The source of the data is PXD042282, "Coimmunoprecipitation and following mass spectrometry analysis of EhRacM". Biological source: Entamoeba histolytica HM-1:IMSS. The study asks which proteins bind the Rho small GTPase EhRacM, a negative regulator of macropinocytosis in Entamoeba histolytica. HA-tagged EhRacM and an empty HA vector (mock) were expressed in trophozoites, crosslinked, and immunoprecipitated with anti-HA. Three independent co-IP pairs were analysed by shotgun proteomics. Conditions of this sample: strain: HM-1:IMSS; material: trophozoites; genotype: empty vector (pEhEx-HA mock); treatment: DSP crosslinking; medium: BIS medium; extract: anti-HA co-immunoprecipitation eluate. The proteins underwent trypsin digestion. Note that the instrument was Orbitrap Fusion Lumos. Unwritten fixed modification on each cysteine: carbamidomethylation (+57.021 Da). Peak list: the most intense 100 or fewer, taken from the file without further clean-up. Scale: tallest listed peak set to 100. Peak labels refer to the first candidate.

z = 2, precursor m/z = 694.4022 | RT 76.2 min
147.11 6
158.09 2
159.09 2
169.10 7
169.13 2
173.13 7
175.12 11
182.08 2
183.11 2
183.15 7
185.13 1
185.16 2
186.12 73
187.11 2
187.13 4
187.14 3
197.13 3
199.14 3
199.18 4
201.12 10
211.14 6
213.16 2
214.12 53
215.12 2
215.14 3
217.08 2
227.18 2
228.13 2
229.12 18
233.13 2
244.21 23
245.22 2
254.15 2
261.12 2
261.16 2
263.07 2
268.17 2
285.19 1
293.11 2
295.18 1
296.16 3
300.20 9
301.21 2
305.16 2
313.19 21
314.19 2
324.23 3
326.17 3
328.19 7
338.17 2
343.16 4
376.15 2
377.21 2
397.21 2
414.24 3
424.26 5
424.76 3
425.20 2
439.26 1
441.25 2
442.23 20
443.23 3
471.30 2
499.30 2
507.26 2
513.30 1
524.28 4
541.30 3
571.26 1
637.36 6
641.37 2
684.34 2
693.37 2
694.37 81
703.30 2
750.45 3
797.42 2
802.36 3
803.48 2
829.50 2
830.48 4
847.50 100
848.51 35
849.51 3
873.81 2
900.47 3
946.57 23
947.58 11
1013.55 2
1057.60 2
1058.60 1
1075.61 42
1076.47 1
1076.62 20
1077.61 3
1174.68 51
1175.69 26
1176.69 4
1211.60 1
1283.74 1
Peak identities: 847.50: y7, 186.12: a2, 214.12: b2, 1174.68: y10, 1075.61: y9, 848.51: y7 isotope, 1175.69: y10 isotope, 946.57: y8, 313.19: b3, 1076.62: y9 isotope, 442.23: b4, 229.12: internal-VE, 175.12: y1, 947.58: y8 isotope, 201.12: internal-VE-CO, 183.15: internal-PI-CO, 328.19: internal-VVE, 211.14: internal-PI, 637.36: y5, 424.26: y7^2, 187.13: a2 isotope, 830.48: y7-NH3, 199.18: internal-II-CO, 524.28: y4, 1176.69: y10 2nd isotope, 296.16: b3-NH3, 197.13: internal-VP, 443.23: b4 isotope, 326.17: internal-EVP, 849.51: y7 2nd isotope, 324.23: internal-PII, 414.24: a4, 1077.61: y9 2nd isotope, 424.76: y7^2 isotope, 541.30: b5, 199.14: internal-VV, 750.45: y6, 314.19: b3 isotope, 377.21: y3, 169.13: internal-VP-CO, 471.30: internal-PIIF, 227.18: internal-II, 425.20: b4-NH3, 1057.60: y9-H2O, 215.12: b2 isotope, 158.09: y1-NH3, 507.26: y4-NH3, 829.50: y7-H2O, 261.16: internal-IF, 513.30: a5, 439.26: internal-EVPI, 295.18: b3-H2O, 285.19: a3, 1058.60: y9-H2O isotope
Proposed peptide: NVVEVPIIFTTR
ID confidence: 0.99
Modifications: none
Share of listed intensity explained: 75%
Source protein: Dolichol-phosphate mannosyltransferase subunit 1 (EHI_054260, C4M6U0)
Residues: 189-200
Protein's organism: Entamoeba histolytica
Measured neutral mass: 1386.790 Da